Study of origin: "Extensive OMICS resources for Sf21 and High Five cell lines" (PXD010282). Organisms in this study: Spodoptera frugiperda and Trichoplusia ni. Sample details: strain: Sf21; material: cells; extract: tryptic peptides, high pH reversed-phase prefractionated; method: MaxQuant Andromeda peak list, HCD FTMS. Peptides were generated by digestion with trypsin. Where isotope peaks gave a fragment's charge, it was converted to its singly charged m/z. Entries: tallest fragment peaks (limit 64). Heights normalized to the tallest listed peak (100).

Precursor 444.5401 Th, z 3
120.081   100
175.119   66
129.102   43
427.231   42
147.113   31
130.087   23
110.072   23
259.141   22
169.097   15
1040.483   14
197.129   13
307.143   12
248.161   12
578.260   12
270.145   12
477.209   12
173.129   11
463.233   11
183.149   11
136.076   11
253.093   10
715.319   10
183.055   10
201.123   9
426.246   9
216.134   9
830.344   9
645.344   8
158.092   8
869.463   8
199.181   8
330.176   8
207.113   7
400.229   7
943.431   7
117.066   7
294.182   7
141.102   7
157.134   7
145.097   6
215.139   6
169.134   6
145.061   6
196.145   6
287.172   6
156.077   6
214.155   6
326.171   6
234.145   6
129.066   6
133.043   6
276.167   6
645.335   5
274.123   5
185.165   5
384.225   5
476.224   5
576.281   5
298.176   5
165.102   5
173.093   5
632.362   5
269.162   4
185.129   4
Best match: GSFPLDHDGVC(+57.02)K - near certain, 99%
Modifications: carbamidomethylation on C11 | Formula: C57H86N16O19S | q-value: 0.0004 | Source protein: Cytochrome c oxidase assembly protein COX19 (LOC118269442, A0A2H1V0J8) | Protein's organism: Spodoptera frugiperda
Matched peaks: imm(H) (110.072) | a2 (117.066) | imm(F) (120.081) | y1-H2O (129.102) | y1-NH3 (130.087) | imm(C(cam)) (133.043) | b2 (145.061) | y1 (147.113) | y2 (307.143) | internal-PLD (326.171) | y4 (463.233) | y5 (578.260) | y6 (715.319) | y7 (830.344) | y8 (943.431) | y9 (1040.483)